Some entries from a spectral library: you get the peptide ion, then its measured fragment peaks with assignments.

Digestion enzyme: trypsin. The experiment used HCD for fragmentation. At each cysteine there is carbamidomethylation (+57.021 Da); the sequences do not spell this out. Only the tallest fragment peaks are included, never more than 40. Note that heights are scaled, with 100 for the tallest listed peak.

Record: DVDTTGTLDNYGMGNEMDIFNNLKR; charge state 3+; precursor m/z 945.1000
199.071,23;201.125,24;215.102,48 <b2>;216.098,88;318.094,19;330.130,30 <b3>;411.227,37;418.161,17;
514.213,24 <b5-H2O>;533.185,27;574.290,50;614.243,22;632.258,18;644.396,17 <y5>;686.272,19;687.377,18;
758.413,34;791.451,32 <y6>;887.455,30;901.428,18 <y15++>;904.538,21 <y7>;958.482,85;1015.951,21 <y17++>;1057.569,43;
1072.498,21 <y18++>;1150.603,22 <y9>;1151.546,21 <y20++>;1152.030,20;1186.588,50;1257.640,100;1259.631,31;1356.696,23;
1357.721,20;1450.717,37 <y12>;1471.728,28;1586.754,21;1638.764,42 <y14>;1640.760,19;1673.774,33;1674.786,40
Reliability: 99%

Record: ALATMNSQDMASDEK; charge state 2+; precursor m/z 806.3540
157.134,80 <a2>;173.093,13 <internal AT>;178.053,100;185.129,85 <b2>;195.088,21;205.101,18;210.025,62;256.165,27 <b3>;
258.144,15 <y2-H2O>;276.158,14 <y2>;295.437,11;339.202,13 <b4-H2O>;391.183,11 <y3>;394.239,12;478.216,22 <y4>;541.222,21;
549.250,29 <y5>;559.234,26;611.314,14;642.271,22;660.283,27;680.298,22 <y6>;735.275,13;788.374,33;
795.327,31 <y7>;923.363,16 <y8>;1010.404,62 <y9>;1106.444,18 <y10-H2O>;1107.437,27 <y10-NH3>;1124.454,71 <y10>;1255.505,19 <y11>;1356.532,31 <y12>;
1427.602,25 <y13>;1428.535,17;1601.430,13
Reliability: 99%

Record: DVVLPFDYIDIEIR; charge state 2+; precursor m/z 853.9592
152.926,11;163.192,10;187.109,33 <a2>;215.103,61 <b2>;280.775,9;288.205,12 <y2>;314.171,54 <b3>;489.831,11;
495.647,10;530.329,17 <y4>;640.830,12 <y10++>;921.497,18 <y7>;1036.518,15;1183.599,17 <y9>;1184.584,17;1280.653,100 <y10>
Reliability: 99%